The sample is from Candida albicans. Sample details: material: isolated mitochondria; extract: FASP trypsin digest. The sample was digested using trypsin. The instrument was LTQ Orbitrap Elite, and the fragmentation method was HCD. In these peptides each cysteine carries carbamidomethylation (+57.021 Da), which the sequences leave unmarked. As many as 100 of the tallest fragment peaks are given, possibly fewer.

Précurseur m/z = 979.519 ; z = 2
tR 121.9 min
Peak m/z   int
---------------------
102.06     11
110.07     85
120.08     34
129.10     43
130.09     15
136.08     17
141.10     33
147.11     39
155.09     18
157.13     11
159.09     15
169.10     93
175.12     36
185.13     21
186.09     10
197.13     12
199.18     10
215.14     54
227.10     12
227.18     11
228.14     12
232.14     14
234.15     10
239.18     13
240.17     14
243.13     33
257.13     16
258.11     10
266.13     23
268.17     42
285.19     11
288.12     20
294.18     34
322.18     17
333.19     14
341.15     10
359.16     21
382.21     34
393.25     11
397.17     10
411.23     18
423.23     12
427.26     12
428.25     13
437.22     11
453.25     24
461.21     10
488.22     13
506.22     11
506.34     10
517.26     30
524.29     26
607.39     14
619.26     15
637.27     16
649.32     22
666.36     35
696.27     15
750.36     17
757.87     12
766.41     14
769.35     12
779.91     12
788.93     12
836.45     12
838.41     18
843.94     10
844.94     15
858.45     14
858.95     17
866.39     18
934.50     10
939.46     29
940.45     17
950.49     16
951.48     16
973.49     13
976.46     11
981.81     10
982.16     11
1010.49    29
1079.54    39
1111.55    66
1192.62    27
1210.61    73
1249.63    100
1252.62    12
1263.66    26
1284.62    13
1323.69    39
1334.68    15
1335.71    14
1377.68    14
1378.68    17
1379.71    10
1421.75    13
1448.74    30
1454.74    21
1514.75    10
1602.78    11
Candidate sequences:
* EIPAVNAAIENNDTLVFK (0.99)
Calculated mass: 1957.0157 Da
Bonds covered: 14 of 17
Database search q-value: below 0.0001
Observed mass: 1957.023 Da
Order not shown by the fragments: E1-I2, P3-A4, N12-D13
Peak labels: 102.06 [a(1)]; 120.08 [imm F]; 129.10 [y(1)-H2O]; 130.09 [y(1)-NH3]; 147.11 [y(1)]; 215.14 [a(2)]; 243.13 [b(2)]; 257.13 [int(NAA)]; 268.17 [int(PAV)]; 294.18 [y(2)]; 322.18 [b(3)-H2O]; 382.21 [int(PAVN)]; 393.25 [y(3)]; 411.23 [b(4)]; 453.25 [int(PAVNA)]; 506.34 [y(4)]; 607.39 [y(5)]; 766.41 [b(8)]; 836.45 [y(7)]; 858.45 [y(16)(2+)]; 858.95 [y(16)(2+) M+1]; 950.49 [y(8)]; 1079.54 [y(9)]; 1192.62 [y(10)]; 1263.66 [y(11)]; 1334.68 [y(12)]; 1448.74 [y(13)]